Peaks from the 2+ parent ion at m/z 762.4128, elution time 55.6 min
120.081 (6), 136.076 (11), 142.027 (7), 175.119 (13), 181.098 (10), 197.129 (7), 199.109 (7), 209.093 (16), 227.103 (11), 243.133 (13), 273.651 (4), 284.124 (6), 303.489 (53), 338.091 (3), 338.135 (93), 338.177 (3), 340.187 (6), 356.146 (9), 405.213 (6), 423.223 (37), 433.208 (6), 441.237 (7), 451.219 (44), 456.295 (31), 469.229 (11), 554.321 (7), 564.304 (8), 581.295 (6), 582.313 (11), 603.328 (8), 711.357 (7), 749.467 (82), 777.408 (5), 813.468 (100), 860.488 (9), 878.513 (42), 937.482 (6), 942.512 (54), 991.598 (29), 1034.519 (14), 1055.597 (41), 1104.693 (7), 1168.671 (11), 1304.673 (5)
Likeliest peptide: EPELLEPLM(ox)PAIR (very high)
Calculated mass: 1522.8065 Da; Mass error: +3.0 ppm; Share of listed intensity explained: 76%; Backbone bonds with an ion: 8 of 12; Observed mass: 1522.811 Da
Interpreted peaks:
y1+ 175.119
y4+ 456.295
y5+ 603.328
y7+ 813.468
y8+ 942.512
y9+ 1055.597
y10+ 1168.671
b2+ 227.103
b3+ 356.146
b4+ 469.229
b5+ 582.313
b6+ 711.357
y7-CH4SO+ 749.467
y8-CH4SO+ 878.513
y9-CH4SO+ 991.598
b2-H2O+ 209.093
b3-H2O+ 338.135
b4-H2O+ 451.219
b5-H2O+ 564.304
a2+ 199.109
a4+ 441.237
a5+ 554.321
internal EL 243.133
internal PEL 340.187

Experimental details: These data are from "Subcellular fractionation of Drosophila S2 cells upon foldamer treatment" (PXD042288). The sample was sourced from Drosophila melanogaster. Recorded for this sample: material: cultured cells; medium: Schneider's Drosophila medium; time: 48 h. Digestion of the proteins employed trypsin. Acquisition: HCD on Q Exactive HF.